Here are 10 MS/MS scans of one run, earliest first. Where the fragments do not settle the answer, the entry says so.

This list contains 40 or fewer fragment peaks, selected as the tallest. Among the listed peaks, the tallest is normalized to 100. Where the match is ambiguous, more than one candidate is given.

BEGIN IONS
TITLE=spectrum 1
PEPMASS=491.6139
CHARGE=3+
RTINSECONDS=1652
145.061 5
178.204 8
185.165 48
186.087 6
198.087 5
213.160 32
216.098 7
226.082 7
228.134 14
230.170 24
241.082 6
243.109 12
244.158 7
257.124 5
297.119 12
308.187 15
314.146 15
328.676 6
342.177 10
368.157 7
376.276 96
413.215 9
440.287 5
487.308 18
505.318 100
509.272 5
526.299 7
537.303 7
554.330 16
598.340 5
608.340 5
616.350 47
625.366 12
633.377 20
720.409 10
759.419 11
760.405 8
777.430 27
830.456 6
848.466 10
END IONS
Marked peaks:
y_1 376.276
y_2 505.318
y_3 633.377
y_4 720.409
y_5 777.430
y_6 848.466
b_2 213.160
b_4 440.287
b_5 554.330
b_6 625.366
y_2-H2O 487.308
y_2-H2O++ 244.158
y_3-NH3 616.350
y_3-H2O++ 308.187
y_5-H2O 759.419
y_5-NH3 760.405
y_6-H2O 830.456
b_5-NH3 537.303
b_6-NH3 608.340
a_2 185.165
internal GS 145.061
internal NA 186.087
internal SQ-H2O 198.087
internal SQ 216.098
internal VQ 228.134
internal QN 243.109
internal NAA 257.124
internal QNA 314.146
internal VQN 342.177
internal VQNA 413.215
intact tag 230.170
Shortlist:
1. VLVQNAAGSQEK[+229.1629] - 99%
Monoisotopic mass: 1471.8197 Da; Backbone bonds with an ion: 9 of 11; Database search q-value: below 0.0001; From protein: Talin-1 (Tln1, P26039)

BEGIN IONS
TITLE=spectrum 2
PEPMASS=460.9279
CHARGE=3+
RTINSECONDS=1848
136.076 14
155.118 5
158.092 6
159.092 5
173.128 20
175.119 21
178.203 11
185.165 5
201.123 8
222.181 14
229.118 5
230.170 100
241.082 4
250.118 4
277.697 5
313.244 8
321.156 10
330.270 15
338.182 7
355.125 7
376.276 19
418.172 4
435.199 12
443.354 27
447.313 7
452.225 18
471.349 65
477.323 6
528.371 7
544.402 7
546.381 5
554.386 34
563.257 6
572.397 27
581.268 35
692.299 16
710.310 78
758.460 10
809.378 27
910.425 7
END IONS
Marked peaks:
y_1 175.119
y_2 338.182
y_3 452.225
y_4 581.268
y_5 710.310
y_6 809.378
y_7 910.425
b_2 471.349
b_3 572.397
y_1-NH3 158.092
y_2-NH3 321.156
y_3-NH3 435.199
y_4-H2O 563.257
y_5-H2O 692.299
b_3-H2O 554.386
b_3-H2O++ 277.697
a_1 330.270
a_2 443.354
a_3 544.402
internal TV-CO 173.128
internal TV 201.123
internal VE 229.118
Y immonium 136.076
intact tag 230.170
Shortlist:
1. K[+229.1629]LTVEENYR - 95%
Monoisotopic mass: 1379.7612 Da; Backbone bonds with an ion: 7 of 8; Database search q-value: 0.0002; From protein: Melanoma inhibitory activity protein 2 (Mia2, Q91ZV0)

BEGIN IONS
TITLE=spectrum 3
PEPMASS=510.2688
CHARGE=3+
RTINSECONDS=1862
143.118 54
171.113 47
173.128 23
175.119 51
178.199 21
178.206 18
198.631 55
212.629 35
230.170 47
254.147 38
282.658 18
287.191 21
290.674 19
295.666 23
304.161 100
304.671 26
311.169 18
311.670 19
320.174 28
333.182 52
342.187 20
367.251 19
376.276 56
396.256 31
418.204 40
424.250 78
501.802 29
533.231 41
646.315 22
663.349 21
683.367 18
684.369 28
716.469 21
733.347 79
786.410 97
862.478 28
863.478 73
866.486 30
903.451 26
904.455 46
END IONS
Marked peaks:
y_1 175.119
y_2 304.161
y_3 418.204
y_4 533.231
y_5 646.315
y_6 733.347
y_8 903.451
b_1 287.191
b_2 424.250
b_2++ 212.629
b_5 683.367
b_5++ 342.187
b_3-H2O++ 254.147
b_4-H2O++ 304.671
b_5-H2O++ 333.182
a_2 396.256
internal GL-CO 143.118
internal GL 171.113
intact tag 230.170
Shortlist:
1. [+229.1629]-GHTTGLSLN[+0.9840]NER - 80%
2. [+229.1629]-GHTTGLSLNN[+0.9840]ER - 20%
From protein: Microsomal triglyceride transfer protein large subunit (Mttp, O08601)

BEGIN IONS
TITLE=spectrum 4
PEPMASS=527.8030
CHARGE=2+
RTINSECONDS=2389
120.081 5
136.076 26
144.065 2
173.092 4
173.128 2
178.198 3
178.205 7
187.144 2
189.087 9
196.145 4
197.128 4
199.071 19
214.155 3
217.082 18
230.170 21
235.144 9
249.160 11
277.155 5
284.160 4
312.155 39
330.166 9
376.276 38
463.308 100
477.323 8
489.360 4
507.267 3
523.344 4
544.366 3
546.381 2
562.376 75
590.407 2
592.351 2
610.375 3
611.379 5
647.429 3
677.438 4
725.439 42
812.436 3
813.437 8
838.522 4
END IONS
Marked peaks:
y_1 376.276
y_2 463.308
y_3 562.376
y_4 725.439
y_5 838.522
b_2 217.082
b_3 330.166
y_3-H2O 544.366
b_2-H2O 199.071
b_3-H2O 312.155
a_2 189.087
internal LY-CO 249.160
internal LY 277.155
Y immonium 136.076
intact tag 230.170
Shortlist:
1. DTLYVSK[+229.1629] - 99%
Monoisotopic mass: 1053.5909 Da; Backbone bonds with an ion: 5 of 6; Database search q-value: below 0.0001

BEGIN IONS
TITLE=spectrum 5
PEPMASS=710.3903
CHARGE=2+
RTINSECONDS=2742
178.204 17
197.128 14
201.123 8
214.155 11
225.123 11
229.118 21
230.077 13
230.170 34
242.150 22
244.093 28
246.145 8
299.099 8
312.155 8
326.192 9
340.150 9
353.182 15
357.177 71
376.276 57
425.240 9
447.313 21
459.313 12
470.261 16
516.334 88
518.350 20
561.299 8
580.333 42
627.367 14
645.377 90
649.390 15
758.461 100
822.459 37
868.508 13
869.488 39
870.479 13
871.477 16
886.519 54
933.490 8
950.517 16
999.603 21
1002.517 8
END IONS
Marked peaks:
y_1 376.276
y_3 580.333
y_5 822.459
y_6 950.517
b_2 229.118
b_3 357.177
b_4 470.261
y_2-CH4SO 459.313
y_3-CH4SO 516.334
y_4-CH4SO 645.377
y_5-CH4SO 758.461
y_6-CH4SO 886.519
y_6-NH3 933.490
y_7-CH4SO 999.603
b_3-NH3 340.150
a_2 201.123
intact tag 230.170
Shortlist:
1. LDQLQLEGM[+15.9949]K[+229.1629] - 99%
Monoisotopic mass: 1418.7642 Da; Backbone bonds with an ion: 6 of 9; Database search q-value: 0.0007; From protein: Calcium-independent phospholipase A2-gamma (Pnpla8, Q8K1N1)

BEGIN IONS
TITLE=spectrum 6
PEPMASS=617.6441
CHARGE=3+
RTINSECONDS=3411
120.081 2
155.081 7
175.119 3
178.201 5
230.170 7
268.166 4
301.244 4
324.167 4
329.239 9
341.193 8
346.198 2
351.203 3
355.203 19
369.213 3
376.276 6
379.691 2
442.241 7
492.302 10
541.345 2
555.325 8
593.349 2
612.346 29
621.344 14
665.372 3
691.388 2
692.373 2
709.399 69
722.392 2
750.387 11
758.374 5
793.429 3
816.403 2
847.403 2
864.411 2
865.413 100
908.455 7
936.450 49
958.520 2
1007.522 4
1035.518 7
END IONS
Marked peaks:
y_1 175.119
y_7 816.403
b_1 329.239
b_2 492.302
b_3 621.344
b_4 750.387
b_5 865.413
b_6 936.450
b_7 1035.518
b_5-H2O 847.403
a_1 301.244
a_3 593.349
a_4 722.392
a_6 908.455
a_7 1007.522
internal GLTP 369.213
intact tag 230.170
Shortlist:
1. [+229.1629]-VYEEDAVP[+15.9949]GLTPC[+57.0215]R - 70%
2. none of these - 30%

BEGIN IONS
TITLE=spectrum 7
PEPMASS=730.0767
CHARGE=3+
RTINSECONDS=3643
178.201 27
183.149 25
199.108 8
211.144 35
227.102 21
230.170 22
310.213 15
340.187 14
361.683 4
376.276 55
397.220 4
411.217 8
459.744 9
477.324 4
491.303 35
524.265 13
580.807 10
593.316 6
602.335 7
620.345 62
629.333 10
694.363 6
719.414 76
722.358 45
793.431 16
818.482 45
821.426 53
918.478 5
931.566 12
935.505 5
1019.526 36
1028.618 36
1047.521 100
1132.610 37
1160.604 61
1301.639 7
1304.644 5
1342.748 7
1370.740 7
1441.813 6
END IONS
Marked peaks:
y_1 376.276
y_2 491.303
y_3 620.345
y_4 719.414
y_5 818.482
y_6 931.566
y_7 1028.618
b_5 593.316
b_6 722.358
b_6++ 361.683
b_7 821.426
b_7++ 411.217
b_8 918.478
b_8++ 459.744
b_9 1047.521
b_9++ 524.265
b_10 1160.604
b_10++ 580.807
b_11++ 629.333
b_12 1370.740
y_3-H2O 602.335
a_6 694.363
a_7 793.431
a_9 1019.526
a_10 1132.610
a_12 1342.748
internal LP-CO 183.149
internal PE-CO 199.108
internal LP 211.144
internal PE 227.102
internal PLV 310.213
internal PEL 340.187
intact tag 230.170
Shortlist:
1. GHRIEEVPELPLVVEDK[+229.1629] - 99%
Monoisotopic mass: 2187.2102 Da; Backbone bonds with an ion: 12 of 16; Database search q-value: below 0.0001; From protein: Large ribosomal subunit protein uL4 (Rpl4, Q9D8E6)

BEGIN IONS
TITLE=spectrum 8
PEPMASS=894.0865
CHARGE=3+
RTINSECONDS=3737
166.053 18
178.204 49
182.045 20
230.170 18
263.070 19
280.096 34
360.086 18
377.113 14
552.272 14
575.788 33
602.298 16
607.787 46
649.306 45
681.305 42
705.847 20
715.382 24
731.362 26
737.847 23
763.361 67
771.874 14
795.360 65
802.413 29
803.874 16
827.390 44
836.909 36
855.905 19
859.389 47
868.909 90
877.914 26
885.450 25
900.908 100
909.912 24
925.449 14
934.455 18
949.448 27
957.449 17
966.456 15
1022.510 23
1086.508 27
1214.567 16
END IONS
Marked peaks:
y_1 166.053
y_2 280.096
b_3 602.298
b_4 715.382
b_5 802.413
b_9++ 681.305
b_10++ 737.847
b_11++ 795.360
b_12++ 859.389
b_13++ 909.912
b_14++ 966.456
y_2-NH3 263.070
y_3-NH3 377.113
b_13-H2O++ 900.908
b_14-H2O++ 957.449
intact tag 230.170
Shortlist:
1. [+229.1629]-EENLSM[+31.9898]HQMLDQTLLELNNM[+15.9949] - 65%
2. [+229.1629]-EENLSMHQM[+31.9898]LDQTLLELNNM[+15.9949] - 25%

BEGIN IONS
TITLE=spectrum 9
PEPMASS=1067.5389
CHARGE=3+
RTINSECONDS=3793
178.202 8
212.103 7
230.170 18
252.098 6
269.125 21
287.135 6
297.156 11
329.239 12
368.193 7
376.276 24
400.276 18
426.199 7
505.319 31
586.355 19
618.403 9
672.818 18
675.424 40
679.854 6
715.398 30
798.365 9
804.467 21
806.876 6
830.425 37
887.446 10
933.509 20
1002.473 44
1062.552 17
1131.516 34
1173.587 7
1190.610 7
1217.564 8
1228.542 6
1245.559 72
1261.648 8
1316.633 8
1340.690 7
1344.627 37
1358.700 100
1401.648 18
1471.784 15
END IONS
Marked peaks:
y_1 376.276
y_2 505.319
y_3 618.403
y_4 675.424
y_5 804.467
y_6 933.509
y_7 1062.552
y_8 1190.610
y_9 1261.648
y_10 1358.700
y_10++ 679.854
y_11 1471.784
b_1 329.239
b_2 400.276
b_3 586.355
b_4 715.398
b_5 830.425
b_6 887.446
b_7 1002.473
b_8 1131.516
b_9 1245.559
b_10 1344.627
b_11 1401.648
y_8-NH3 1173.587
y_10-H2O 1340.690
b_9-NH3 1228.542
a_9 1217.564
a_10 1316.633
internal GQT-H2O 269.125
internal GQT 287.135
internal PAQ 297.156
internal PAQE 426.199
intact tag 230.170
Shortlist:
1. [+229.1629]-VAWEDGDENVGQTVIPAQEEEGIEK[+229.1629] - 99%
Monoisotopic mass: 3199.5927 Da; Backbone bonds with an ion: 22 of 24; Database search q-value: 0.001; From protein: DDRGK domain-containing protein 1 (Ddrgk1, Q80WW9)

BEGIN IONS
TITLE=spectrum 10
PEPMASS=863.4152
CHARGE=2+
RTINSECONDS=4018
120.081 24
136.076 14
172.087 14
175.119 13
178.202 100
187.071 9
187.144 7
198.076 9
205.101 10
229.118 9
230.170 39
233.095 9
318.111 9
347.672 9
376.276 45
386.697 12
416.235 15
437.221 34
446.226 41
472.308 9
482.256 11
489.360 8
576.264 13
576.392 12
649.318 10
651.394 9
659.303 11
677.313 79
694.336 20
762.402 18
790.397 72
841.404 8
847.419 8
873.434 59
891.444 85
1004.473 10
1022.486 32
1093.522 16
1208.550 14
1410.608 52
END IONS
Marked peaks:
b_2 416.235
b_3 576.264
b_4 677.313
b_5 790.397
b_6 891.444
b_7 1022.486
b_8 1093.522
b_9 1208.550
b_11 1410.608
b_4-H2O 659.303
b_6-H2O 873.434
b_7-H2O 1004.473
a_4 649.318
a_5 762.402
internal AD 187.071
internal TM-CO 205.101
internal DL 229.118
internal TM 233.095
internal MAD 318.111
intact tag 230.170
Shortlist:
1. [+229.1629]-ADC[+57.0215]TITMADSDLLA - 99%
Monoisotopic mass: 1724.8164 Da; Backbone bonds with an ion: 9 of 13; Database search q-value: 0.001; From protein: Sterol carrier protein 2 (Scp2, P32020)

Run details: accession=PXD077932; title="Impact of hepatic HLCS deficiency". This sample is of Mus musculus origin. Conditions of this sample: run type: fraction series; material: liver; genotype: Hlcs floxed; time: 24 h fasted; tmt mix: eGFP-injected control and iCre-injected Hlcs liver knockout; fraction: 21. Enzyme used for proteolysis: trypsin. The fragmentation method was HCD, and the measurements were made on Orbitrap Fusion Lumos.